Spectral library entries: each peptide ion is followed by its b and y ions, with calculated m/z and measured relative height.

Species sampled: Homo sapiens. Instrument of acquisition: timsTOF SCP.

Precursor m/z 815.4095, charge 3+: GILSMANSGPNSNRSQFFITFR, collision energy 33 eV
  284.197,37 "b3"
  371.229,36 "b4"
  423.235,100 "y3"
  502.269,33 "b5"
  536.319,27 "y4"
  573.307,31 "b6"
  658.349,36 "y10++"
  683.388,17 "y5"
  687.349,30 "b7"
  700.341,30 "b14++"
  743.857,35 "b15++"
  774.381,39 "b8"
  807.413,76 "y13++"
  807.886,42 "b16++"
  830.456,24 "y6"
  831.403,16 "b9"
  835.924,41 "y14++"
  879.440,60 "y15++"
  936.461,44 "y16++"
  958.515,27 "y7"
  971.980,46 "y17++"
  1011.497,18 "b19++"
  1037.500,15 "y18++"
  1042.499,19 "b11"
  1081.016,24 "y19++"

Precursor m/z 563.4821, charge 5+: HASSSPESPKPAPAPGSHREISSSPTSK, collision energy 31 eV
  209.103,45 "b2"
  234.145,26 "y2"
  284.130,9 "b6++"
  335.193,45 "y3"
  348.651,50 "b7++"
  383.167,43 "b4"
  432.245,36 "y4"
  470.199,97 "b5"
  567.252,19 "b6"
  588.786,59 "b12++"
  614.818,57 "y11++"
  658.334,37 "y12++"
  672.831,47 "b14++"
  686.844,32 "y13++"
  696.295,47 "b7"
  735.371,100 "y14++"
  770.889,43 "y15++"
  783.327,32 "b8"
  806.425,43 "y8"
  880.380,37 "b9"
  903.461,33 "y18++"
  1008.474,37 "b10"

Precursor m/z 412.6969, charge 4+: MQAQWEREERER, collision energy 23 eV
  230.635,77 "y3++"
  260.106,21 "b2"
  295.156,100 "y4++"
  304.162,38 "y2"
  331.143,30 "b3"
  359.678,70 "y5++"
  437.728,47 "y6++"
  502.249,49 "y7++"
  595.289,47 "y8++"
  659.318,57 "y9++"
  672.809,6 "b10++"

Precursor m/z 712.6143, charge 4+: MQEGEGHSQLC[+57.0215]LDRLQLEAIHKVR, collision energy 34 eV
  260.106,100 "b2"
  326.716,81 "y5++"
  385.150,22 "b7++"
  389.149,31 "b3"
  402.282,48 "y3"
  539.341,31 "y4"
  547.327,16 "y9++"
  575.213,38 "b5"
  652.425,16 "y5"
  681.920,36 "y11++"
  723.462,19 "y6"
  739.434,58 "y12++"
  875.991,70 "y14++"
  932.533,50 "y15++"
  941.930,65 "b16++"
  996.562,23 "y16++"
  1097.468,37 "b10"

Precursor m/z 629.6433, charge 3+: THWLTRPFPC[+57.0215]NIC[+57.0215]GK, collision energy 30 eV
  239.114,100 "b2"
  364.165,51 "y3"
  425.193,82 "b3"
  538.277,22 "b4"
  591.292,69 "y5"
  675.326,34 "y11++"
  705.840,24 "b11++"
  731.868,55 "y12++"
  824.908,71 "y13++"
  848.375,12 "y7"

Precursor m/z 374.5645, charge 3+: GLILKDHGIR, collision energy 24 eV
  241.645,75 "y4++"
  299.159,51 "y5++"
  345.224,45 "y3"
  363.206,44 "y6++"
  419.748,61 "y7++"
  482.283,100 "y4"
  597.310,56 "y5"
  725.405,51 "y6"
  838.489,20 "y7"

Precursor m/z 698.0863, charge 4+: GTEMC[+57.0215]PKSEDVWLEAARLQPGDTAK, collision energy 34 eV
  218.150,55 "y2"
  288.119,49 "b3"
  319.198,67 "y3"
  419.159,30 "b4"
  491.246,41 "y5"
  493.275,35 "y9++"
  528.793,47 "y10++"
  564.312,33 "y11++"
  568.223,41 "b10++"
  579.190,47 "b5"
  588.299,51 "y6"
  617.758,49 "b11++"
  628.833,51 "y12++"
  685.375,100 "y13++"
  716.357,32 "y7"
  767.339,64 "b13++"
  778.415,39 "y14++"
  804.338,56 "b7"
  827.949,33 "y15++"
  829.441,21 "y8"
  885.463,51 "y16++"
  891.370,39 "b8"
  985.543,30 "y9"
  993.500,46 "y18++"
  1037.490,32 "b18++"
  1106.074,24 "y20++"
  1135.439,41 "b10"

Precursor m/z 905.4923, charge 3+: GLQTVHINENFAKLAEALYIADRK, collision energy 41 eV
  303.214,43 "y2"
  383.216,58 "y6++"
  400.219,31 "b4"
  489.278,55 "y4"
  499.287,21 "b5"
  539.798,100 "y9++"
  575.317,65 "y10++"
  602.362,37 "y5"
  627.317,31 "b11++"
  631.859,74 "y11++"
  636.346,42 "b6"
  695.906,48 "y12++"
  749.430,86 "b7"
  765.425,39 "y6"
  783.425,60 "b14++"
  878.509,9 "y7"
  883.465,20 "b16++"
  926.502,40 "y16++"
  949.547,72 "y8"
  1040.065,24 "y18++"
  1106.559,24 "b10"
  1149.626,39 "y10"

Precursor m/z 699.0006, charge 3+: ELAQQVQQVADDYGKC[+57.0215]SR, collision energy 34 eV
  243.134,82 "b2"
  262.151,6 "y2"
  314.171,71 "b3"
  385.684,69 "y6++"
  422.182,38 "y3"
  442.230,22 "b4"
  443.198,56 "y7++"
  500.711,55 "y8++"
  536.230,100 "y9++"
  550.277,36 "y4"
  570.288,29 "b5"
  585.764,56 "y10++"
  607.298,60 "y5"
  649.793,29 "y11++"
  669.357,16 "b6"
  713.823,52 "y12++"
  763.357,29 "y13++"
  770.361,19 "y6"
  827.386,81 "y14++"
  885.388,37 "y7"
  891.415,55 "y15++"
  925.474,17 "b8"
  926.934,39 "y16++"
  1000.415,33 "y8"
  1024.542,12 "b9"
  1071.452,27 "y9"
  1170.521,33 "y10"

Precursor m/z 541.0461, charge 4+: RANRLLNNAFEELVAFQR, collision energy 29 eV
  303.178,40 "y2"
  310.679,33 "y5++"
  342.188,10 "b3"
  362.732,21 "b6++"
  419.754,35 "b7++"
  450.246,54 "y3"
  476.775,45 "b8++"
  498.290,60 "b4"
  512.294,51 "b9++"
  521.283,100 "y4"
  585.828,34 "b10++"
  620.352,55 "y5"
  650.349,95 "b11++"
  714.871,78 "b12++"
  724.458,12 "b6"
  733.436,16 "y6"
  771.413,34 "b13++"
  820.947,11 "b14++"
  862.478,14 "y7"
  952.544,12 "b8"
  991.521,13 "y8"
  1138.589,19 "y9"